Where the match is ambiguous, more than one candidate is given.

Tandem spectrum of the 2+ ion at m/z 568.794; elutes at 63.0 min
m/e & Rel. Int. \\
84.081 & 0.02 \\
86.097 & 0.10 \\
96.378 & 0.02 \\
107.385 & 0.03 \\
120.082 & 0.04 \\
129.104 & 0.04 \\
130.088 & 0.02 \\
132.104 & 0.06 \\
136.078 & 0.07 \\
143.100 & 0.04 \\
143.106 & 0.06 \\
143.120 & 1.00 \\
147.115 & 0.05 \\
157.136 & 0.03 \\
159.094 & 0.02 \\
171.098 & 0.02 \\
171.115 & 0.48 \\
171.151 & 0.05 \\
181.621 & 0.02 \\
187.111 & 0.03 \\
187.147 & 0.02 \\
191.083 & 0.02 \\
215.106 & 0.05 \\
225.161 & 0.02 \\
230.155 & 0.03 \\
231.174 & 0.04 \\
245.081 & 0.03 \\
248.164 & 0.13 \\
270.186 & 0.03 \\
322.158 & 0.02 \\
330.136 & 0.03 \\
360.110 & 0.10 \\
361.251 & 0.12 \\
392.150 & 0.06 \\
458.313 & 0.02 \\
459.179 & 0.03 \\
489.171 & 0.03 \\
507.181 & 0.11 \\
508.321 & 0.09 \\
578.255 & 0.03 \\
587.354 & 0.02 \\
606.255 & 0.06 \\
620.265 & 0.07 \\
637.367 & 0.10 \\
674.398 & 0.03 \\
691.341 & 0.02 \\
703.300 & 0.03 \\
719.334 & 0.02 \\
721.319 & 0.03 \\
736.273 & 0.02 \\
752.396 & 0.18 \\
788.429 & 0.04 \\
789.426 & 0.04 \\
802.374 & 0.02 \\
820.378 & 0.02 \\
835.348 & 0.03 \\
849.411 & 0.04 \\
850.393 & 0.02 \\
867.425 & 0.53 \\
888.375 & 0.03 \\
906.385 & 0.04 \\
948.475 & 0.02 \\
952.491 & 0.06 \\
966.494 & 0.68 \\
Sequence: AVVDDEFLTK (99%)
Monoisotopic mass: 1135.5761 Da | Intensity explained: 77% | Backbone bonds with an ion: 8 of 9 | Observed mass: 1135.573 Da | Termini: one end was not made by the enzyme | Order not shown by the fragments: A1-V2
Fragment annotation: 84.081: imm. K-NH3, 86.097: imm. L/I, 120.082: imm. F, 129.104: y1-H2O, 130.088: y1-NH3, 143.120: a2, 147.115: y1, 171.115: b2, 187.111: internal-VD-CO, 215.106: internal-VD, 230.155: y2-H2O, 245.081: internal-DE, 248.164: y2, 270.186: b3, 330.136: internal-VDD, 360.110: internal-DDE, 361.251: y3, 392.150: internal-DEF, 459.179: internal-VDDE, 507.181: internal-DDEF, 508.321: y4, 637.367: y5, 752.396: y6, 849.411: y7-H2O, 850.393: y7-NH3, 867.425: y7, 948.475: y8-H2O, 966.494: y8

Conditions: Derived from Arabidopsis thaliana. enzyme=trypsin. The measurements used Orbitrap Fusion as the mass spectrometer and HCD for fragmentation.